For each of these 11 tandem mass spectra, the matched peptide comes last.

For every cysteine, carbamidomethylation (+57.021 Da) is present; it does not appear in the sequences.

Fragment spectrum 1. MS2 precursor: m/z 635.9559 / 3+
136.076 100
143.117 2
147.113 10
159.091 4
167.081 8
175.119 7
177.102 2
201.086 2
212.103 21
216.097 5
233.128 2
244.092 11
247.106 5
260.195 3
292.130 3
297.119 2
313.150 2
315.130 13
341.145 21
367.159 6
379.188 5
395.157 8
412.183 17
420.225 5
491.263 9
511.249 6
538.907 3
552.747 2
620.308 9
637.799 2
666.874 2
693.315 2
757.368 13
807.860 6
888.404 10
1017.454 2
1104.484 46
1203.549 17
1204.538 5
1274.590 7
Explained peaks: y1 = 147.113; y2 = 260.195; y3 = 420.225; y4 = 491.263; y5 = 620.308; y6 = 757.368; y6 2+ = 379.188; y7 = 888.404; y8 = 1017.454; y9 = 1104.484; y9 2+ = 552.747; y10 = 1203.549; y11 = 1274.590; y11 2+ = 637.799; y14 2+ = 807.860; b3 = 292.130; y12-H2O 2+ = 693.315; EA internal = 201.086; PN internal = 212.103; NE-CO internal = 216.097; NE internal = 244.092; NEA-H2O internal = 297.119; NEA internal = 315.130; PNE internal = 341.145; PNEA internal = 412.183; PNEAV internal = 511.249; imm(Y) = 136.076
Best candidate: GAYPNEAVSEMHEACLK - very high
Modified residues: only the fixed ones
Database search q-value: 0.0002
Precursor neutral mass: 1904.846 Da

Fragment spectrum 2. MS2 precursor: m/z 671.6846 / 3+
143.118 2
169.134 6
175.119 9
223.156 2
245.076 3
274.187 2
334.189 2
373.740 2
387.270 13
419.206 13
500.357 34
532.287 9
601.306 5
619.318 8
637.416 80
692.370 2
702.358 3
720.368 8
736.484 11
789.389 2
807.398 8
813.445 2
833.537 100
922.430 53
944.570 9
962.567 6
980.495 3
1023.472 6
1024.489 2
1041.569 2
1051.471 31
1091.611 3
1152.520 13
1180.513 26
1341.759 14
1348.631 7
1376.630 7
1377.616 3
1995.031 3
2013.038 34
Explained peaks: y1 = 175.119; y2 = 274.187; y3 = 387.270; y4 = 500.357; y5 = 637.416; y6 = 736.484; y7 = 833.537; y8 = 962.567; y9 = 1091.611; b3 = 419.206; b4 = 532.287; b5 = 619.318; b6 = 720.368; b7 = 807.398; b8 = 922.430; b9 = 1051.471; b10 = 1180.513; b12 = 1376.630; y8-H2O = 944.570; b5-H2O = 601.306; b6-H2O = 702.358; b7-H2O = 789.389; a6 = 692.370; a9 = 1023.472; a10 = 1152.520; a12 = 1348.631; parent = 2013.038; DE internal = 245.076; PVH internal = 334.189
Best candidate: RFDLSTSDEEPVHLIVR - very high
Modified residues: none
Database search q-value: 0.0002
Precursor neutral mass: 2012.032 Da

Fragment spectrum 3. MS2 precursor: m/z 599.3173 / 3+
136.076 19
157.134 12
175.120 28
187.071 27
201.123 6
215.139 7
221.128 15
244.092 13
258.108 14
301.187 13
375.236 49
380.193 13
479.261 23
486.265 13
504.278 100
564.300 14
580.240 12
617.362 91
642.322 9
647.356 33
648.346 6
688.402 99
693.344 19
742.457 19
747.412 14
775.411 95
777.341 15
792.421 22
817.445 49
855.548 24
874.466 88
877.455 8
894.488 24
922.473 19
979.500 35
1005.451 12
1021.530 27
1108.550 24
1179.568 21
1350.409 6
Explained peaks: y1 = 175.120; y3 = 375.236; y4 = 504.278; y5 = 617.362; y6 = 688.402; y7 = 817.445; y8 = 874.466; y9 = 1021.530; b5 = 647.356; b6 = 775.411; b7 = 922.473; b8 = 979.500; b9 = 1108.550; b10 = 1179.568; y4-H2O = 486.265; a2 = 221.128; a6 = 747.412; a7 = 894.488; GE internal = 187.071; SI internal = 201.123; EQ internal = 258.108
Best candidate: TFRLEQFGEALESIR - very high
Modified residues: none
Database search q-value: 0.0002
Precursor neutral mass: 1794.930 Da

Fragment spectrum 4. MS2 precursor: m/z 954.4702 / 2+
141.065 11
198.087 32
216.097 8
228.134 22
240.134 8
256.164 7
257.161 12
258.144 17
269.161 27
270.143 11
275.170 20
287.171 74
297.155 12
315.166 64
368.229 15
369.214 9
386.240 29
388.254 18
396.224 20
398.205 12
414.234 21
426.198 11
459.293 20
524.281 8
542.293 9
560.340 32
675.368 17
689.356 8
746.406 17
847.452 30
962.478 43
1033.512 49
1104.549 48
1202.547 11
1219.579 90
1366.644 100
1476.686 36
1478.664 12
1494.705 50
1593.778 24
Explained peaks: y2 = 275.170; y3 = 388.254; y4 = 459.293; y5 = 560.340; y6 = 675.368; y7 = 746.406; y8 = 847.452; y9 = 962.478; y10 = 1033.512; y11 = 1104.549; y12 = 1219.579; y13 = 1366.644; y14 = 1494.705; y15 = 1593.778; b3 = 216.097; b4 = 315.166; b5 = 414.234; b6 = 542.293; b7 = 689.356; y2-H2O = 257.161; y2-NH3 = 258.144; y12-NH3 = 1202.547; y14-H2O = 1476.686; b2-H2O = 141.065; b3-H2O = 198.087; b4-H2O = 297.155; b5-H2O = 396.224; b6-H2O = 524.281; a4 = 287.171; a5 = 386.240; VQ internal = 228.134; GVV internal = 256.164
Best candidate: GTGVVQFDAADTADTAIQK - very high
Modified residues: none
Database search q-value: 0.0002
Precursor neutral mass: 1906.926 Da

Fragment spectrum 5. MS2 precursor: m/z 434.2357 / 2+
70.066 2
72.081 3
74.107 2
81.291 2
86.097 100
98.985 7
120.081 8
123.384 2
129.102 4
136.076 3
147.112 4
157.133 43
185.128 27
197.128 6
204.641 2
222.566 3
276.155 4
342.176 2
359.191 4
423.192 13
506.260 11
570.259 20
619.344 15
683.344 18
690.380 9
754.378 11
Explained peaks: y1 = 147.112; y2 = 276.155; y3 = 423.192; y4 = 570.259; y5 = 683.344; y5 2+ = 342.176; y6 = 754.378; b2 = 185.128; y1-H2O = 129.102; y3-CH4SO = 359.191; y4-CH4SO = 506.260; y5-CH4SO = 619.344; y6-CH4SO = 690.380; a2 = 157.133; imm(L/I) = 86.097; imm(F) = 120.081
Best candidate: LAIFM[+15.9949]EK - very high
Modified residues: oxidation on M5
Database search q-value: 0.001
Precursor neutral mass: 866.457 Da

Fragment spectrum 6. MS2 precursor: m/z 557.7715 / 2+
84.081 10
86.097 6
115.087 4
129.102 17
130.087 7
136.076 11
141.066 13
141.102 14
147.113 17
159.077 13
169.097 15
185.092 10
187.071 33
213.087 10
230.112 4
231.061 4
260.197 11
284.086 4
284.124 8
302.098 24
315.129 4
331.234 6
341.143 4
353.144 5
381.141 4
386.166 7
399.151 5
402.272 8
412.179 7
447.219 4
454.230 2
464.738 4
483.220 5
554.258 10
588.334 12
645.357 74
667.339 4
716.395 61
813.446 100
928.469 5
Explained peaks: y1 = 147.113; y2 = 260.197; y3 = 331.234; y4 = 402.272; y6 = 588.334; y7 = 645.357; y8 = 716.395; y9 = 813.446; y10 = 928.469; y10 2+ = 464.738; b2 = 187.071; b3 = 302.098; b4 = 399.151; y1-H2O = 129.102; y1-NH3 = 130.087; b3-H2O = 284.086; b4-H2O = 381.141; a2 = 159.077; PA-CO internal = 141.102; PA internal = 169.097; DP-CO internal = 185.092; DP internal = 213.087; DD internal = 231.061; DPA internal = 284.124; AGGE internal = 315.129; DPAG internal = 341.143; PAGGE internal = 412.179; PAGGEA internal = 483.220; imm(K-NH3) = 84.081; imm(L/I) = 86.097
Best candidate: ADDPAGGEAALK - very high
Modified residues: none
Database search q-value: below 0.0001
Precursor neutral mass: 1113.528 Da

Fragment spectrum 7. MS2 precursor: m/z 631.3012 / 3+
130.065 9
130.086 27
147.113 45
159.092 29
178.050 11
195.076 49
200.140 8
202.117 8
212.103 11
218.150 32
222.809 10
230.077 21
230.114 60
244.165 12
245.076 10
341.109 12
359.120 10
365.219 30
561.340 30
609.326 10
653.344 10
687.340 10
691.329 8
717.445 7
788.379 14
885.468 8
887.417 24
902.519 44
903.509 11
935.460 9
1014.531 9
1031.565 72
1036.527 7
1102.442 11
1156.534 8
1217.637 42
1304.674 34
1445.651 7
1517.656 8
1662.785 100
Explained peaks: y1 = 147.113; y2 = 218.150; y3 = 365.219; y5 = 561.340; y6 = 717.445; y8 = 902.519; y9 = 1031.565; y10 = 1217.637; y10 2+ = 609.326; y11 = 1304.674; y15 = 1662.785; b2 = 230.114; y1-NH3 = 130.086; y2-H2O = 200.140; y9-NH3 = 1014.531; y16-NH3 2+ = 887.417; b2-H2O = 212.103; a2 = 202.117; GGD internal = 230.077; DE internal = 245.076; GGDE internal = 359.120; imm(W) = 159.092
Best candidate: TQGGDESWENARPVFAK - very high
Modified residues: none
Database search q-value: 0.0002
Precursor neutral mass: 1890.882 Da

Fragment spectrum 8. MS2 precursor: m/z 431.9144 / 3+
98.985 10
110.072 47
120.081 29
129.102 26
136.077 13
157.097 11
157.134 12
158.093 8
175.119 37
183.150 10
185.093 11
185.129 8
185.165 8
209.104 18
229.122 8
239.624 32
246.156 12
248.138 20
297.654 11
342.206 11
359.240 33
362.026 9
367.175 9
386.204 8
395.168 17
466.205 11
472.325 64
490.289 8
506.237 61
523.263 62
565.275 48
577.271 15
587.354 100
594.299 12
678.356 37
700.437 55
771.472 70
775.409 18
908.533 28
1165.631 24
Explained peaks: y1 = 175.119; y2 = 246.156; y3 = 359.240; y4 = 472.325; y5 = 587.354; y6 = 700.437; y7 = 771.472; y8 = 908.533; y9 2+ = 490.289; y11 = 1165.631; b4 = 386.204; b5 = 523.263; b6 = 594.299; b6 2+ = 297.654; y1-NH3 = 158.093; y6-NH3 2+ = 342.206; b4-NH3 2+ = 185.093; b5-NH3 = 506.237; b6-NH3 = 577.271; AI-CO internal = 157.134; AI internal = 185.129; AH internal = 209.104; ADAH internal = 395.168; imm(H) = 110.072
Best candidate: KADAHAIDLIAR - very high
Modified residues: none
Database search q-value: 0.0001
Precursor neutral mass: 1292.721 Da

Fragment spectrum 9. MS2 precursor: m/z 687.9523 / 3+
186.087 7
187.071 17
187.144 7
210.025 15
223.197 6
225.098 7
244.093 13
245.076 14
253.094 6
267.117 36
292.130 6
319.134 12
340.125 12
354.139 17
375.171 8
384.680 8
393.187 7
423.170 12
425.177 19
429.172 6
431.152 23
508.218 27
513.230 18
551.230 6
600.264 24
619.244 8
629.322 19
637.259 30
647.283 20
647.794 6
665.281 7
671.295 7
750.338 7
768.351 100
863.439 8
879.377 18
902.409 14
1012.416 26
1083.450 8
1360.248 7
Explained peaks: y4 = 513.230; y5 = 600.264; y6 = 671.295; y7 = 768.351; y7 2+ = 384.680; y9 = 1012.416; y10 = 1083.450; b3 = 423.170; b5 = 551.230; b7 = 665.281; y7-H2O = 750.338; y8-H2O = 879.377; a2 = 267.117; QG internal = 186.087; GE internal = 187.071; SH internal = 225.098; GGE internal = 244.093; DE internal = 245.076; HD internal = 253.094; YQ internal = 292.130; SHD internal = 340.125; PASH internal = 393.187; PASHD internal = 508.218; PASHDE internal = 637.259
Best candidate: MYQGAGGAGGEADEPASHDEL - high
Modified residues: none
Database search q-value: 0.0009
Precursor neutral mass: 2060.835 Da

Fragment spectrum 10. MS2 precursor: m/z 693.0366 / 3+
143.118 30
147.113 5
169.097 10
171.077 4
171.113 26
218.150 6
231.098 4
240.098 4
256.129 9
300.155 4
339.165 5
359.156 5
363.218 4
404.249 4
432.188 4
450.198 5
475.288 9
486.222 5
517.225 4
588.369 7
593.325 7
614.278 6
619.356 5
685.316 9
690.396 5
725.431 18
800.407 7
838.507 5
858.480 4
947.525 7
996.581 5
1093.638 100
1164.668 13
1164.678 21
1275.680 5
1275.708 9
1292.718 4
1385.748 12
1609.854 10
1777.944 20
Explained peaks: y1 = 147.113; y2 = 218.150; y4 = 404.249; y5 = 475.288; y6 = 588.369; y7 = 725.431; y7 2+ = 363.218; y8 = 838.507; y10 = 996.581; y11 = 1093.638; y12 = 1164.678; y13 = 1292.718; y16 = 1609.854; y18 = 1777.944; b2 = 171.113; b3 = 300.155; y13-NH3 = 1275.708; a2 = 143.118; PA internal = 169.097; TE internal = 231.098; PAS internal = 256.129; TEQ internal = 359.156; PASTE internal = 486.222; PASTEQ internal = 614.278; PSAIHI internal = 619.356
Best candidate: AVEPASTEQAPSAIHIASVAK - very high
Modified residues: none
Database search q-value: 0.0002
Precursor neutral mass: 2076.088 Da

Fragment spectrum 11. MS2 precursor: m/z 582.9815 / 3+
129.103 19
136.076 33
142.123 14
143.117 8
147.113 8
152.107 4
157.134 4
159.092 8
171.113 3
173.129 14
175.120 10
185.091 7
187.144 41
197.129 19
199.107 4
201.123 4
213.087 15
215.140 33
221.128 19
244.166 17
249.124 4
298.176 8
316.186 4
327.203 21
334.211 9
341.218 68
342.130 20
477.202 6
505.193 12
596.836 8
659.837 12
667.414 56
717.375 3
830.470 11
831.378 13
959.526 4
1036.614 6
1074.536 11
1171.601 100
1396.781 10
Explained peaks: y1 = 147.113; y2 = 244.166; y3 = 341.218; y3 2+ = 171.113; y6 = 667.414; y6 2+ = 334.211; y7 = 830.470; y8 = 959.526; y9 = 1074.536; y10 = 1171.601; y11 2+ = 659.837; b2 = 215.140; y1-H2O = 129.103; b2-H2O = 197.129; a2 = 187.144; PD-CO internal = 185.091; PT internal = 199.107; PD internal = 213.087; TF-CO internal = 221.128; TF internal = 249.124; TIT-H2O internal = 298.176; TIT internal = 316.186; PTK internal = 327.203; PDE internal = 342.130; PDEY internal = 505.193; imm(Y) = 136.076
Best candidate: LTITFPDEYPTKPPK - high
Modified residues: none
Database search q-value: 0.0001
Precursor neutral mass: 1745.923 Da

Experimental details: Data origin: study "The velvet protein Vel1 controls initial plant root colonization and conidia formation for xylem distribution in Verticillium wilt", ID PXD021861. The sample derives from Verticillium dahliae JR2. Cleaved with trypsin. The mass spectrometer used for acquisition was Q Exactive HF. Where isotope peaks gave a fragment's charge, it was converted to its singly charged m/z.